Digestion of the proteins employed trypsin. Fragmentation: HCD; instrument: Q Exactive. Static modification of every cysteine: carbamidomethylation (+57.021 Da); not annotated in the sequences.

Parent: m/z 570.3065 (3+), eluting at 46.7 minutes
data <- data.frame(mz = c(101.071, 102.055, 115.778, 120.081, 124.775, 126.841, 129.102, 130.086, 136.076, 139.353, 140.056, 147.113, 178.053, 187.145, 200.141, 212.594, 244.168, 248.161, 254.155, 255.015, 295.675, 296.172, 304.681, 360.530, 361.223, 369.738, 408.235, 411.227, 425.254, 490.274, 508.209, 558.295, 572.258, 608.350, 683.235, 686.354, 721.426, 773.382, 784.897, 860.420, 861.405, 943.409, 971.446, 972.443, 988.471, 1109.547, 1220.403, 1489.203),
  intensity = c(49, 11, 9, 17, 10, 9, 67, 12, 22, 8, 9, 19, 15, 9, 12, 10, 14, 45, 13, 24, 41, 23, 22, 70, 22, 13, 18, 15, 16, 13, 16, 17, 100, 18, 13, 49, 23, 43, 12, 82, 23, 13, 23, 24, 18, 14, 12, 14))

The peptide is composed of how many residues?
The peptide is 16 residues long.

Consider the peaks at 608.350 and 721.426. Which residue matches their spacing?
They sit 113.076 apart, and that matches leucine or isoleucine (L/I) (residue mass 113.084).

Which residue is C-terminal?
K (lysine).

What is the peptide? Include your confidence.
- KAAHVTIQSSGAFYTK (confidence 0.99)

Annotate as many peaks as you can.
147.11 is y1+, 248.16 is y2+, 411.23 is y3+, 558.30 is y4+, 686.35 is y6+, 773.38 is y7+, 860.42 is y8+, 988.47 is y9+, 200.14 is b2+, 408.24 is b4+, 254.16 is b5++, 608.35 is b6+, 304.68 is b6++, 721.43 is b7+, 361.22 is b7++, 425.25 is b8++, 129.10 is y1-H2O+, 130.09 is y1-NH3+, 971.45 is y9-NH3+, 490.27 is b5-NH3+, 295.68 is b6-H2O++, 101.07 is Q immonium, 120.08 is F immonium, 136.08 is Y immonium, 972.44 is y9-NH3+ M+1

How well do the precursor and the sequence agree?
Taking 570.3054 as the calculated m/z, the error equals +1.9 ppm.

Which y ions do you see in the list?
y1, y2, y3, y4, y6, y7, y8 and y9.